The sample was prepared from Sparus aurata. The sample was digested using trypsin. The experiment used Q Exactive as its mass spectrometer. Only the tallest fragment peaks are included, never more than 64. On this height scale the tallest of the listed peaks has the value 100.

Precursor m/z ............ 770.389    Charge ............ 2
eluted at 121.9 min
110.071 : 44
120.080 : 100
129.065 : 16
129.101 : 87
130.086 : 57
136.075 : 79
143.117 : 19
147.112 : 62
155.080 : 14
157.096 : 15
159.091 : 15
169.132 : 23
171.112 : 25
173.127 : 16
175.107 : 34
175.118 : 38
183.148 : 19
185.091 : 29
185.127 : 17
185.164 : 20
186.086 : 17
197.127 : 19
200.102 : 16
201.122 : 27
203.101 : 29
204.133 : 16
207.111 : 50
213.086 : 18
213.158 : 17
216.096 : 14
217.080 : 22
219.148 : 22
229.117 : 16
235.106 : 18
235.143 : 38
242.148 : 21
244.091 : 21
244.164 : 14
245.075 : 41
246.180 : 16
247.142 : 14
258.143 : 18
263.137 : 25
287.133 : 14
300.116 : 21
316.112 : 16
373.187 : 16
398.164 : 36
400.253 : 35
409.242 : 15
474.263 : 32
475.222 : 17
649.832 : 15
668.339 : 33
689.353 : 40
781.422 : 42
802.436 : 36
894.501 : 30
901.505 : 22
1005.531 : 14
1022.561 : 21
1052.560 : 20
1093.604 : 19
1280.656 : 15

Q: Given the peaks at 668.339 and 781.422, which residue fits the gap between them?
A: The difference is 113.083, which corresponds to leucine or isoleucine (L/I), residue mass 113.084.

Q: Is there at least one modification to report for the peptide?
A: Nope.

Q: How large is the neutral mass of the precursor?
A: First m/z − 1.00728, then × 2: 1538.763 Da.

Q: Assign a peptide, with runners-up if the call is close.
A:
1. TTDEAQIIMQYVK (almost certain, 99%)

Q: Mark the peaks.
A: 129.101 (y1-18), 130.086 (y1-17), 136.075 (imm Y), 147.112 (y1), 175.107 (a2), 185.091 (b2-18), 203.101 (b2), 246.180 (y2), 300.116 (b3-18), 316.112 (int(DEA)), 373.187 (int(IMQ)), 409.242 (y3), 668.339 (y5), 781.422 (y6), 894.501 (y7), 1005.531 (y8-17), 1022.561 (y8), 1093.604 (y9)

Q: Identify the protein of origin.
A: Poly [ADP-ribose] polymerase (PARP1, A0A671XE96), residues 807 to 819.